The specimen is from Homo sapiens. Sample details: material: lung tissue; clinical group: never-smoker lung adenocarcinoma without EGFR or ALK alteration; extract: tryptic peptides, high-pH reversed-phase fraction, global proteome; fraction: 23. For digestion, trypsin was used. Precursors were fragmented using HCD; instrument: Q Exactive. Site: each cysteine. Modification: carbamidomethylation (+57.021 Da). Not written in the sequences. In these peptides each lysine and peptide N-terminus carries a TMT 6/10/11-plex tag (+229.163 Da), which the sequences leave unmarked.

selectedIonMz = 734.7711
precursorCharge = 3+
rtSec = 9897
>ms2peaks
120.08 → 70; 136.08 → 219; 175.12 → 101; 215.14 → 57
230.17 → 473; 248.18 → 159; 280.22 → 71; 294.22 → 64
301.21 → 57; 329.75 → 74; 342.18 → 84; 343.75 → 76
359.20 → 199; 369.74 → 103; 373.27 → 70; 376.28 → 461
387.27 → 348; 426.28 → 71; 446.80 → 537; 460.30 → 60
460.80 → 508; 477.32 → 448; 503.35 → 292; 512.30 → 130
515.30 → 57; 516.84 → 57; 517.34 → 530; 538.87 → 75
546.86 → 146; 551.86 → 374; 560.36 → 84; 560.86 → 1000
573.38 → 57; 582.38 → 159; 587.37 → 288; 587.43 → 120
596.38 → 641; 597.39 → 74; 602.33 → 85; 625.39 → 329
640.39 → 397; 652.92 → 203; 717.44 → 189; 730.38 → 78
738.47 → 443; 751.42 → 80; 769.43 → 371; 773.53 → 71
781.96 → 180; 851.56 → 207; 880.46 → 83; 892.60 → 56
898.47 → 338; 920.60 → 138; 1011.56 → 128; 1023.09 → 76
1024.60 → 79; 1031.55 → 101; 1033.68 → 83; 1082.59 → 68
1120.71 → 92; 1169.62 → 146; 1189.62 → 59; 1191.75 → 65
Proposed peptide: KVSFLSALEEYTK [99%]
Mods: only the fixed ones; Calculated monoisotopic mass: 2201.2916 Da; Precursor error: -0.1 ppm; Protein match: Apolipoprotein A-I (APOA1, P02647); Taxon: Homo sapiens; Measured neutral mass: 2201.291 Da; Peptide ends: one end was not made by the enzyme; Residues the ladder does not order: none
Fragment matches: 376.28 [y1] | 477.32 [y2] | 640.39 [y3] | 769.43 [y4] | 898.47 [y5] | 1011.56 [y6] | 1082.59 [y7] | 1169.62 [y8] | 587.43 [b1] | 294.22 [b1++] | 343.75 [b2++] | 773.53 [b3] | 387.27 [b3++] | 920.60 [b4] | 460.80 [b4++] | 1033.68 [b5] | 517.34 [b5++] | 1120.71 [b6] | 560.86 [b6++] | 1191.75 [b7] | 596.38 [b7++] | 652.92 [b8++] | 717.44 [b9++] | 781.96 [b10++] | 751.42 [y4-H2O] | 880.46 [y5-H2O] | 551.86 [b6-H2O++] | 587.37 [b7-H2O++] | 892.60 [a4] | 120.08 [F immonium] | 136.08 [Y immonium] | 230.17 [cleaved tag]